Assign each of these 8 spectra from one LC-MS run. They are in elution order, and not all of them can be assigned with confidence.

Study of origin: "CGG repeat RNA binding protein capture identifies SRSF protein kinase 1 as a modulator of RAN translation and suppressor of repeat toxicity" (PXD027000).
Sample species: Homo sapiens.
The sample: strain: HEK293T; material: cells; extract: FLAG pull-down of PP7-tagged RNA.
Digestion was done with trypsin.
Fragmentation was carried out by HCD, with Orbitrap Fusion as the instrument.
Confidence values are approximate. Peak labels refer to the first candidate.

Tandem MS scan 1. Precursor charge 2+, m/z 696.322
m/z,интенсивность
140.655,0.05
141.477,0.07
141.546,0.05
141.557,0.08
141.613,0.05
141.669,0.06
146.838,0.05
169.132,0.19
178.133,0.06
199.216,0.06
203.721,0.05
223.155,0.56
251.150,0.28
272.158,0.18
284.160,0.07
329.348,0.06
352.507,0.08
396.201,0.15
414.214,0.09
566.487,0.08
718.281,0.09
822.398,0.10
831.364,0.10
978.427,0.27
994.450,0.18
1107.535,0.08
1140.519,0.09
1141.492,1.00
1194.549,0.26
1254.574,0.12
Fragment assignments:
272.158: y2
718.281: y6
831.364: y7
978.427: y8
1141.492: y9
1254.574: y10
251.150: b2
414.214: b3
396.201: b3-H2O
223.155: a2
Suggested sequence: HIYFINC[+57.0215]GDSR[+10.0083]
ID confidence: 99%
Alternative assignments: -
Elemental formula: C54[13C]6H88N14[15N]4O18S
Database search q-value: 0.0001
Taxon: Homo sapiens
Residues whose order the peaks leave open: N6-D9, S10-R11

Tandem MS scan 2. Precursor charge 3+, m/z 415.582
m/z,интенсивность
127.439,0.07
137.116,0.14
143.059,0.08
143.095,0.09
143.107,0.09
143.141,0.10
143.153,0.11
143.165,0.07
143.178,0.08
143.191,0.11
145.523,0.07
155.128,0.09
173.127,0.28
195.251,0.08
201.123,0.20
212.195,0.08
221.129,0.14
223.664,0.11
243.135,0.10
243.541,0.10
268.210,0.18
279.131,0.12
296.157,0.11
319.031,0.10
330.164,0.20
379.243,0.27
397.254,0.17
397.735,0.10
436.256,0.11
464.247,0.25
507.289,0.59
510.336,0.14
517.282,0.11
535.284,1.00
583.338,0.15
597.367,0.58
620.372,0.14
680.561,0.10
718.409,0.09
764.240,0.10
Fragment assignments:
155.128: y1
268.210: y2
397.254: y3
510.336: y4
597.367: y5
296.157: b2
464.247: b4
535.284: b5
137.116: y1-H2O
379.243: y3-H2O
279.131: b2-NH3
507.289: a5
173.127: int. IS-CO
201.123: int. IS
243.135: int. IE
330.164: int. SIE
Suggested sequence: ER[+10.0083]PAAISIEIK[+8.0142]
ID confidence: 99%
Alternative assignments: -
Elemental formula: C42[13C]12H95N9[15N]6O17
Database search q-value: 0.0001
Taxon: Homo sapiens
Residues whose order the peaks leave open: E1-R2, P3-A4

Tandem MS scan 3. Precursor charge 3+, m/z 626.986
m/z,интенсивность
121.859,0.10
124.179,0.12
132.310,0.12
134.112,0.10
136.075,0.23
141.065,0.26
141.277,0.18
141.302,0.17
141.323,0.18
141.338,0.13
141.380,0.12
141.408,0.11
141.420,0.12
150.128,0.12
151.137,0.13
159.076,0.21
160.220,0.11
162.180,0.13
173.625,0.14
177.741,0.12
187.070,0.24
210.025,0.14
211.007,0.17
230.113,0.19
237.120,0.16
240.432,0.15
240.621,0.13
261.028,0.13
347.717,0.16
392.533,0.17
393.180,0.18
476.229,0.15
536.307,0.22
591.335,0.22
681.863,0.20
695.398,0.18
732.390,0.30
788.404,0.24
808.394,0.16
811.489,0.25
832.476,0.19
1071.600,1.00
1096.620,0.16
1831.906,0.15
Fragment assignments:
151.137: y1
811.489: y6
1071.600: y8
536.307: y8^2
681.863: y10^2
732.390: y11^2
187.070: b2
134.112: y1-NH3
591.335: y9-H2O^2
159.076: a2
808.394: int. PYNK[+4.0251]DW
136.075: imm Y
Suggested sequence: ADTQTYQPYNK[+4.0251]DWIK[+4.0251]
ID confidence: 90%
Alternative assignments: -
Elemental formula: C85H115[2H]8N21O27
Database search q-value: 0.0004
Taxon: Homo sapiens
Residues whose order the peaks leave open: A1-D2, T3-Q4, Y6-Q7, P8-Y9, N10-I14

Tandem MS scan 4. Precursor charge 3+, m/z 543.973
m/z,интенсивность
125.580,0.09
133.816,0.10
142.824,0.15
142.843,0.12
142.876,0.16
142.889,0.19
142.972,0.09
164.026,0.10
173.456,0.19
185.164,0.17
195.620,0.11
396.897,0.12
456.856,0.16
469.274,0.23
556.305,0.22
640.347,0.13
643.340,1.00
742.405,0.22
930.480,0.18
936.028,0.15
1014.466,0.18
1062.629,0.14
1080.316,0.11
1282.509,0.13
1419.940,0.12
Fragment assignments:
469.274: y4
556.305: y5
643.340: y6
742.405: y7
930.480: y9
185.164: a2
Suggested sequence: VLTTTALSTVSSGVQR[+10.0083]
ID confidence: 90%
Alternative assignments: -
Elemental formula: C62[13C]6H122N16[15N]4O25
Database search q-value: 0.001
Taxon: Homo sapiens
Residues whose order the peaks leave open: V1-L7, S8-T9, G13-R16

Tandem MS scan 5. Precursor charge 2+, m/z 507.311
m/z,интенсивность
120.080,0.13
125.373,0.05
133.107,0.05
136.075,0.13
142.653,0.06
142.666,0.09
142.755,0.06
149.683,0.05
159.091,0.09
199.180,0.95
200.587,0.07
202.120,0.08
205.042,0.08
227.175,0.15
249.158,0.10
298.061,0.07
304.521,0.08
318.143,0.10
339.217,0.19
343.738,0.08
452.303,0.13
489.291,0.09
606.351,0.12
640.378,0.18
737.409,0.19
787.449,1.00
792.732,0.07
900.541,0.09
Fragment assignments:
339.217: y3
452.303: y4
640.378: y6
787.449: y7
900.541: y8
227.175: b2
199.180: a2
120.080: imm F
Suggested sequence: LIFSTITSK[+4.0251]
ID confidence: 99%
Alternative assignments: -
Elemental formula: C47H76[2H]4N10O14
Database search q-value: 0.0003
Taxon: Homo sapiens
Residues whose order the peaks leave open: S4-T5, T7-K9

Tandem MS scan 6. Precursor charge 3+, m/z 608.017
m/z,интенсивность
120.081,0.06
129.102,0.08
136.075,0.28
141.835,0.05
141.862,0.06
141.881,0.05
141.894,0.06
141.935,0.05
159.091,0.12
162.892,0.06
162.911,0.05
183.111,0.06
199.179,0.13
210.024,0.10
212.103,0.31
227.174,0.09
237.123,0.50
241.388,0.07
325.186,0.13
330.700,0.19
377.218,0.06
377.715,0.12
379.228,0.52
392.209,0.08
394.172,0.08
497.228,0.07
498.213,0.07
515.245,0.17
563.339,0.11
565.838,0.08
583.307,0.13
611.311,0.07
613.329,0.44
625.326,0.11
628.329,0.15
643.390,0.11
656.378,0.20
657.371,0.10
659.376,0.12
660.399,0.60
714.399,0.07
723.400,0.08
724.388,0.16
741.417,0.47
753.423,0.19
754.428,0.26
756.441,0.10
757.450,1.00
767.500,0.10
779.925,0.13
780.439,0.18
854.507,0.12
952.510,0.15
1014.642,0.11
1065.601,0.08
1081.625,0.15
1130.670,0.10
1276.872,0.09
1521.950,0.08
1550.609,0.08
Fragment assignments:
563.339: y7
660.399: y8
330.700: y8^2
757.450: y9
379.228: y9^2
1081.625: y12
227.174: b2
628.329: b6
741.417: b7
952.510: b9
1065.601: b10
611.311: b6-NH3
723.400: b7-H2O
724.388: b7-NH3
199.179: a2
212.103: int. PN
325.186: int. NIP
Suggested sequence: ILSAENIPNLPPGGGLAGK[+4.0251]
ID confidence: 90%
Alternative assignments: -
Elemental formula: C81H132[2H]4N22O25
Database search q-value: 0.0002
Taxon: Homo sapiens
Residues whose order the peaks leave open: S3-N6, P8-N9, G13-K19

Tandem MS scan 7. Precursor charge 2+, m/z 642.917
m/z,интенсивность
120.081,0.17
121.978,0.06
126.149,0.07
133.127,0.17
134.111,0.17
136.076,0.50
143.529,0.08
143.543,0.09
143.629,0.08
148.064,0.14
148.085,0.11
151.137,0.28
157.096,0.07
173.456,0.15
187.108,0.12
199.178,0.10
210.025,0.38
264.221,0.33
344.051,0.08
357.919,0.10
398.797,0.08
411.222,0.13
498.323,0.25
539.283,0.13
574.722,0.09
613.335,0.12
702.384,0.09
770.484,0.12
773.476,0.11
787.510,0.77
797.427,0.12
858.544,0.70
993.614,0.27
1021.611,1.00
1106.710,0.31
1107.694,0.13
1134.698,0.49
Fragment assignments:
151.137: y1
264.221: y2
498.323: y4
787.510: b7
858.544: b8
1021.611: b9
1134.698: b10
133.127: y1-H2O
134.111: y1-NH3
770.484: b7-NH3
993.614: a9
136.076: imm Y
Suggested sequence: R[+6.0201]ILGLLDAYLK[+4.0251]
ID confidence: 80%
Alternative assignments: -

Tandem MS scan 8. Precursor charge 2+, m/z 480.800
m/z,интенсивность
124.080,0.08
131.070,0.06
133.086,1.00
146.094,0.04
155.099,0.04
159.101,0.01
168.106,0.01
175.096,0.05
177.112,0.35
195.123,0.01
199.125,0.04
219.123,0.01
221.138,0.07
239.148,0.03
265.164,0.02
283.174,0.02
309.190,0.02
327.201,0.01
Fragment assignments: none
Suggested sequence: unknown